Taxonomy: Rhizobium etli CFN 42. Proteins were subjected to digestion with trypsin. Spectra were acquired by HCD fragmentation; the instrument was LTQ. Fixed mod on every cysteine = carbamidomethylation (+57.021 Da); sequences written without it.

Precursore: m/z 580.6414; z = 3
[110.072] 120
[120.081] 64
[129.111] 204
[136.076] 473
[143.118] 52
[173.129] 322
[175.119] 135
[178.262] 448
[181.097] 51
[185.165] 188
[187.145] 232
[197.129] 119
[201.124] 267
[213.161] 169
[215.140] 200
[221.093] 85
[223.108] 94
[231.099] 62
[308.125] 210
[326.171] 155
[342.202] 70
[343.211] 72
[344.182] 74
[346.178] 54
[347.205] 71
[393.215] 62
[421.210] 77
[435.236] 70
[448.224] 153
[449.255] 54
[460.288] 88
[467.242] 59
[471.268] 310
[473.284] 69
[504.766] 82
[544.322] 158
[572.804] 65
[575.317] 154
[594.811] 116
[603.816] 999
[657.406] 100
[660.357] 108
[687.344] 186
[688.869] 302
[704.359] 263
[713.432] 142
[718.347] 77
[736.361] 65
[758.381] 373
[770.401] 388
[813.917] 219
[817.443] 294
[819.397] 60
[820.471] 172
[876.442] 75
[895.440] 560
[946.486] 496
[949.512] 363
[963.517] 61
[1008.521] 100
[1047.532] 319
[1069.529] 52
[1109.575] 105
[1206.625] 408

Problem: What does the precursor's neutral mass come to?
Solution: Mass (neutral) 1738.902 Da, computed as (m/z − 1.00728) × 3.

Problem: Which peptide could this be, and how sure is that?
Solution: LSYGLPTIHATDQPAR [very high]

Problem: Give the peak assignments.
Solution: 110.072 [Imm-H], 136.076 [Imm-Y], 173.129 [a2], 175.119 [y1], 187.145 [internal TI-CO], 197.129 [internal TI-H2O], 201.124 [b2], 215.140 [internal TI], 221.093 [internal YG], 308.125 [internal SYG], 343.211 [y3], 346.178 [b3-H2O], 393.215 [a4], 421.210 [b4], 448.224 [y8++], 449.255 [internal PTIH], 471.268 [y4], 504.766 [y9++], 594.811 [y11-H2O++], 603.816 [y11++], 660.357 [y12++], 687.344 [y6], 688.869 [y13++], 758.381 [y7], 770.401 [y14++], 813.917 [y15++], 895.440 [y8], 1008.521 [y9], 1109.575 [y10], 1206.625 [y11]
Further peaks fit a co-eluting peptide: IVEYLAVQAR (2+), giving 213.161 [b2], 342.202 [b3], 473.284 [y4], 544.322 [y5], 657.406 [y6], 820.471 [y7], 949.512 [y8]